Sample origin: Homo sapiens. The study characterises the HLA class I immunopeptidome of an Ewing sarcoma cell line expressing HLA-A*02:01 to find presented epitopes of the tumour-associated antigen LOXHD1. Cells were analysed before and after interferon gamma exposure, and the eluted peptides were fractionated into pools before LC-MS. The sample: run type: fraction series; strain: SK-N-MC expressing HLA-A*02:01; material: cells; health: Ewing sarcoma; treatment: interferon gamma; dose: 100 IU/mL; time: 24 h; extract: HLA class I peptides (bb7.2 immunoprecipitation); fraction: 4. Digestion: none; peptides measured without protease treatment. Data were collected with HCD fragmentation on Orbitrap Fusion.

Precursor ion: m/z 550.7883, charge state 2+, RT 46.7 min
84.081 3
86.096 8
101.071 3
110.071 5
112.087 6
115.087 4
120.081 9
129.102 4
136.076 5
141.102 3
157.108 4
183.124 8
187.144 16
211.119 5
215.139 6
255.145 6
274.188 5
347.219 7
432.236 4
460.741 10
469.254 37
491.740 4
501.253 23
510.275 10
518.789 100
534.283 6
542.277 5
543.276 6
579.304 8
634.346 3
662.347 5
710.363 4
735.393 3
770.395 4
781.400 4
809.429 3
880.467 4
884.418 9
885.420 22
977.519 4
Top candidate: RAFGFM(ox)TRV
Assignment confidence: fairly high, 90%
Mods: oxidation on M6
Theoretical neutral mass: 1099.5597 Da
Backbone bonds with an ion: 3 of 8
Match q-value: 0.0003
Taxon: Homo sapiens
Neutral mass: 1099.562 Da
Residues the ladder does not order: R1-G4, M6-T7, R8-V9
What each peak is:
y2 274.188
b4 432.236
b5 579.304
y7-CH4SO 809.429
y8-CH4SO 880.467
b2-NH3 211.119
a3 347.219
prec-CH4SO^2 518.789
prec-NH3^2 542.277
imm R-NH3 112.087
imm F 120.081